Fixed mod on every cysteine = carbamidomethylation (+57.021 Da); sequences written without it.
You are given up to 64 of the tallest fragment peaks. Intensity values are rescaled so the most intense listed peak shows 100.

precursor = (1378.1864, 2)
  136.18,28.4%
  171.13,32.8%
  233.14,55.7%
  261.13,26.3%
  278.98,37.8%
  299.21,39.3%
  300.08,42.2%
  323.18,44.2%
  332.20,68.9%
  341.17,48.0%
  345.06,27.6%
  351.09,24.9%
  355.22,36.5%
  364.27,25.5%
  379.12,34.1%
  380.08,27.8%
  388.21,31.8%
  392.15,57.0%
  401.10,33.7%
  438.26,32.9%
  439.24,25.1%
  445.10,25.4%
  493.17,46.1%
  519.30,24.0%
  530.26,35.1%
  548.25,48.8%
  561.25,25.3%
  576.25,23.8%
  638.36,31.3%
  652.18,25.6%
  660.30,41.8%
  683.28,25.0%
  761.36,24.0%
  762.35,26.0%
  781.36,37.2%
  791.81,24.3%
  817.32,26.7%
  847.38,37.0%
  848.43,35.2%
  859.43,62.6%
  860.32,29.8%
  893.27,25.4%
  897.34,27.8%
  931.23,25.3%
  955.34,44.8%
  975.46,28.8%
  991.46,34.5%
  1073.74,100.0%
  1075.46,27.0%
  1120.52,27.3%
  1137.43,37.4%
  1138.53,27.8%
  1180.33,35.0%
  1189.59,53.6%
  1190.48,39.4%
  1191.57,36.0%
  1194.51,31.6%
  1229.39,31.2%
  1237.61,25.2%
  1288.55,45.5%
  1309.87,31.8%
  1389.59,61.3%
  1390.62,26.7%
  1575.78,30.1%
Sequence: M[Oxidation]IASEVSGIEFWTVNTDAQALTLSR
Confidence in the match: 90%
Modified residues: oxidation on M1 | Chemical formula: C120H191N31O41S | Monoisotopic mass: 2754.3534 Da | Backbone bonds with an ion: 10 of 24 | Organism: Trichodesmium erythraeum | Precursor neutral mass: 2754.358 Da | Order taken from the database: M1-I2, S4-E5, V6-F11, T16-D17, A18-Q19, A20-R25
Ions assigned: a2 233.14, b2 261.13, b3 332.20, b4-H2O 401.10, b5-H2O 530.26, b5 548.25, y6 660.30, y8 859.43, y8 iso1 860.32, y10 1075.46, b11 1180.33, y11 1189.59, y11 iso1 1190.48, y12 1288.55, y13 1389.59, y13 iso1 1390.62, y14 1575.78

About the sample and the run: Origin (species): Trichodesmium erythraeum IMS101. Trichodesmium erythraeum IMS101 was grown under replete, iron-limited, phosphorus-limited and Fe/P co-limited conditions. Cell lines had been selected under 380 or 750 ppm CO2 for about 7 years. The study compares label-free proteomes across nutrient and CO2 treatments with three biological replicates each. Sample details: strain: IMS101. Enzyme used for proteolysis: trypsin. MS used: Orbitrap Fusion. Fragment m/z values are accurate only to about 0.5.